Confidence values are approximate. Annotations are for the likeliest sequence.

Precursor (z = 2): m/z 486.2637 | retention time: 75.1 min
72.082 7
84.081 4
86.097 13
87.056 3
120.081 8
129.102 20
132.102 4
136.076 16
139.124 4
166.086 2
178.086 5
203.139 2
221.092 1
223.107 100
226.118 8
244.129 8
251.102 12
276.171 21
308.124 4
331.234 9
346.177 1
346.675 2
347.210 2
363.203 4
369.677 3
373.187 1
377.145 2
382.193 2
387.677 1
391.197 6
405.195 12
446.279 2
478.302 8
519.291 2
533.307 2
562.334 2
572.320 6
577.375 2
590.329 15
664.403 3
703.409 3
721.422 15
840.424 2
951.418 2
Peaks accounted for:
y1 132.102
y2 203.139
y3 331.234
y4 478.302
y5 577.375
y6 664.403
y7 721.422
b2 251.102
b3 308.124
b8 840.424
y7-H2O 703.409
b4-H2O 377.145
a2 223.107
internal YG 221.092
internal GSV-H2O 226.118
internal GSV 244.129
internal FK 276.171
internal FKA 347.210
internal GSVF 391.197
internal VFKA 446.279
imm. V 72.082
imm. K-NH3 84.081
imm. L/I 86.097
imm. F 120.081
imm. Y 136.076
Call: SYGSVFKAI
Conf.: 0.99
Formula: C46H70N10O13 | Monoisotopic mass: 970.5124 Da | Matched intensity: 75% | Protein: Serine/threonine-protein kinase 3 (STK3, Q13188) | Position in protein: 37-45 | Precursor neutral mass: 970.513 Da | Order not shown by the fragments: S1-Y2

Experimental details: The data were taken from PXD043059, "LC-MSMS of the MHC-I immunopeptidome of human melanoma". The sample is from Homo sapiens. Conditions of this sample: extract: MHC class I immunoprecipitated peptides. No protease digestion was performed before the peptides were measured. Analysis was carried out on orbitrap.